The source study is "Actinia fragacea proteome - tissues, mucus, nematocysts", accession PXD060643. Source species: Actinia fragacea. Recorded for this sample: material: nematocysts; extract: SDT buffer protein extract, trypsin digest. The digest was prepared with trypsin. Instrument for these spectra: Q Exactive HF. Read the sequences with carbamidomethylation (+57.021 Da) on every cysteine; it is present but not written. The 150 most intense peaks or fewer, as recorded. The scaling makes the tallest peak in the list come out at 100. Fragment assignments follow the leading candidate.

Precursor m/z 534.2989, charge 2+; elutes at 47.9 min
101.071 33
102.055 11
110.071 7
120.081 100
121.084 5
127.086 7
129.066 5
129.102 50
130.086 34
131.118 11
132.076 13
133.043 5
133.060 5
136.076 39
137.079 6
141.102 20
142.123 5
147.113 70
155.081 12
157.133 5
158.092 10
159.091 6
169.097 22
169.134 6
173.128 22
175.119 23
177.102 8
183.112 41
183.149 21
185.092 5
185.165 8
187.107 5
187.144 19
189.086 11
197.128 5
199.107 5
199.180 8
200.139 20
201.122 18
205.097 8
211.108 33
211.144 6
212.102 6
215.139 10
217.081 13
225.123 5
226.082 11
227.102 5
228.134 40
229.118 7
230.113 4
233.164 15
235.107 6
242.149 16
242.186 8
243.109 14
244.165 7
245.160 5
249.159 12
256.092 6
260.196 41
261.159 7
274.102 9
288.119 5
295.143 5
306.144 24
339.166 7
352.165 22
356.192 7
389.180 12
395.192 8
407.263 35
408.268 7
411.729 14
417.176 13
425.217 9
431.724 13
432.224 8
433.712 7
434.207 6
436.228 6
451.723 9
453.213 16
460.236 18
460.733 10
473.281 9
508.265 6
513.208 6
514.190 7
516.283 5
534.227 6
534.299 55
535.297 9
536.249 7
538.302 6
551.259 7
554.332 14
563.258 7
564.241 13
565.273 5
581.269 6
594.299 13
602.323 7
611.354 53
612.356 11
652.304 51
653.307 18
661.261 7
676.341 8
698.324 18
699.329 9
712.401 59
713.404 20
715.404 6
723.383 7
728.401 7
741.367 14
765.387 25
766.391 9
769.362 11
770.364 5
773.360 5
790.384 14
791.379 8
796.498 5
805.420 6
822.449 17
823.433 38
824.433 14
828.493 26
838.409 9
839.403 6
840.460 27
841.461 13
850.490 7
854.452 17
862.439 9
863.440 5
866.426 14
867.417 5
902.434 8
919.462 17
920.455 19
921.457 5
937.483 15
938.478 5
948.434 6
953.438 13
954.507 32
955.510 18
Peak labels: imm(F) 120.081 | y1 147.113 | y6 712.401 | prec++ 534.299 | y5 611.354 | y1-H2O 129.102 | y2 260.196 | b2 228.134 | y7-NH3 823.433 | y3 407.263 | y1-NH3 130.086 | b2-NH3 211.108 | imm(Q) 101.071 | y8 954.507 | y7 840.460 | internal TGF 306.144 | internal GFF 352.165 | y6 isotope 713.404 | a2 200.139 | y8 isotope 955.510 | y7-H2O 822.449 | internal TGFF 453.213 | y8-NH3 937.483 | y7-H2O++ 411.729 | y7-NH3 isotope 824.433 | y4 554.332 | b7-H2O 790.384 | y7 isotope 841.461 | y5 isotope 612.356 | y2-H2O 242.186 | y3 isotope 408.268 | b3 356.192 | b3-NH3 339.166 | imm(F) isotope 121.084
Rank 1: LNQTGFFIK (prob. 99%)
Mods: none; Calculated monoisotopic mass: 1066.5811 Da; Share of listed intensity explained: 45%; Source protein: Cytochrome c oxidase subunit 2 (COX2, A0A5J6CZD4); Residues: 198-206; Residues the ladder does not order: none
Probably mixed in: FGPLSENFR/2 at m/z 533.77, with y1 175.119 | b2 205.097 | y3 436.228 | y4 565.273 | y5 652.304 | y6 765.387 | y7 862.439 | y8 919.462